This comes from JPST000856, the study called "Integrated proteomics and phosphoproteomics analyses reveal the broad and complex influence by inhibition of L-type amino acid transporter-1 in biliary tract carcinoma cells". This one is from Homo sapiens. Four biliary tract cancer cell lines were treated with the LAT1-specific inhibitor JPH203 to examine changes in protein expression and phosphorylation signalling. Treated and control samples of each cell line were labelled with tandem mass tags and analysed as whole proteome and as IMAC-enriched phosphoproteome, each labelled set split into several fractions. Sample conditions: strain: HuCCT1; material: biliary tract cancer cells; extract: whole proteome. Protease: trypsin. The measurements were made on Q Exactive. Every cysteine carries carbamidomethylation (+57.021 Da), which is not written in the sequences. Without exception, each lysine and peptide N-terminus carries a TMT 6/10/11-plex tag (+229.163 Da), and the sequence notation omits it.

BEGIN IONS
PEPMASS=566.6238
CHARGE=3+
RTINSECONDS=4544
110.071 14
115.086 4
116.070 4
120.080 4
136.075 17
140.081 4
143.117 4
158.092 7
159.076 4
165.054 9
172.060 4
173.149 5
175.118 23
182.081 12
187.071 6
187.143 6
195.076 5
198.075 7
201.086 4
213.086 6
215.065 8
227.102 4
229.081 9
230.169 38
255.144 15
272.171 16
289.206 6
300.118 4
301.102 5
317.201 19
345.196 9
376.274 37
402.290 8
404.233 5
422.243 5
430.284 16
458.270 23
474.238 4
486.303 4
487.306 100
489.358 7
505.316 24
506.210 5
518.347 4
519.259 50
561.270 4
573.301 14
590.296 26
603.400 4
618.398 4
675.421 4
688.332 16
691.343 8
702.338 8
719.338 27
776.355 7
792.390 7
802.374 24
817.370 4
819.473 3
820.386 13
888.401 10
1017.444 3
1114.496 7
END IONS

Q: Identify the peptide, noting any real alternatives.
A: SLGPPQ[+0.9840]GEEDSVPR
Conf.: 99%
Competing matches: -

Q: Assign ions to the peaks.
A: 158.09 [y1-NH3+], 175.12 [y1+], 230.17 [intact tag], 255.14 [y2-NH3+], 272.17 [y2+], 289.21 [a1+], 317.20 [b1+], 402.29 [a2+], 430.28 [b2+], 458.27 [y4+], 487.31 [b3+], 573.30 [y5+], 702.34 [y6+], 888.40 [y8+], 1017.44 [y9+], 1114.50 [y10+]